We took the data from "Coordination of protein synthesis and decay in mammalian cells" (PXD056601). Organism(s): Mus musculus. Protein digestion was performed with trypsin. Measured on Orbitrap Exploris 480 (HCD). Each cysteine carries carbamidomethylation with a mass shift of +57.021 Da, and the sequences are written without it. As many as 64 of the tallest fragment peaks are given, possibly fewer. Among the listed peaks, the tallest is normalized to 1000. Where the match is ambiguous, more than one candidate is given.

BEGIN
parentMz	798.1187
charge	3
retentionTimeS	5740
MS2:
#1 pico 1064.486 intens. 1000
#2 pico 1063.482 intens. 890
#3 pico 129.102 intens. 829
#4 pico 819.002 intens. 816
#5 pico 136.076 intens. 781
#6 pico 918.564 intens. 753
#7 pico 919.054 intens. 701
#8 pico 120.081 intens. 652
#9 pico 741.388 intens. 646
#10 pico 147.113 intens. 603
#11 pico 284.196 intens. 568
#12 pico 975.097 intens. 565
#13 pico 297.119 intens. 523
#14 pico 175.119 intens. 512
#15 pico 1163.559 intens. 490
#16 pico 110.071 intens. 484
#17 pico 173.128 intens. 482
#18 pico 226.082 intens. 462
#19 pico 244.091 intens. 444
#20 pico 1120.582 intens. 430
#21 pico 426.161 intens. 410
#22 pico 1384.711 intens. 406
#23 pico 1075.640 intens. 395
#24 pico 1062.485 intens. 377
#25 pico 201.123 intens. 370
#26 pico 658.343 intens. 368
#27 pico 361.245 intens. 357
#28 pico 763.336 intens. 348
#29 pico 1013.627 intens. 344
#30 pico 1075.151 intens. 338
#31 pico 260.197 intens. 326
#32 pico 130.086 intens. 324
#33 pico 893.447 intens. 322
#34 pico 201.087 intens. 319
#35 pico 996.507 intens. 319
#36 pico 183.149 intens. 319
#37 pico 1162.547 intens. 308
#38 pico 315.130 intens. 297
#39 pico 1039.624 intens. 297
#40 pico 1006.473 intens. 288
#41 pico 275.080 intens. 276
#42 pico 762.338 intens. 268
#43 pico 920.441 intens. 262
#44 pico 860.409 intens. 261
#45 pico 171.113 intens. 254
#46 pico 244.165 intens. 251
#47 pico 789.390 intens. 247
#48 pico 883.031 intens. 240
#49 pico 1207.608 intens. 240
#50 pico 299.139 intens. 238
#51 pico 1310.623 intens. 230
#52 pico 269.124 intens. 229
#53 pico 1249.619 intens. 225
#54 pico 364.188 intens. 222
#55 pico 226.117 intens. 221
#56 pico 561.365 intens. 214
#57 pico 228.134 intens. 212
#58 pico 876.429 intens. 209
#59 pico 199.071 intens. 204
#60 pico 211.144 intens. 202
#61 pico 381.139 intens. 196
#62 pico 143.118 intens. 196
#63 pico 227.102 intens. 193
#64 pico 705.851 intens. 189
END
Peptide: ENAELAQPLRKEPEIITVTLK, 99%
Mods: none; Intensity explained: 33%; Bonds covered: 11 of 20; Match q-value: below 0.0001; From protein: Afadin (Afdn, Q9QZQ1); Taxon: Mus musculus
Ions assigned:
- 129.102: y1-H2O
- 130.086: y1-NH3
- 147.113: y1
- 226.082: b2-H2O
- 244.091: b2
- 260.197: y2
- 297.119: b3-H2O
- 315.130: b3
- 361.245: y3
- 426.161: b4-H2O
- 561.365: y5
- 819.002: y14++
- 883.031: y15++
- 918.564: y16++
- 975.097: y17++
- 1013.627: y9
- 1039.624: y18++
- 1075.151: y19++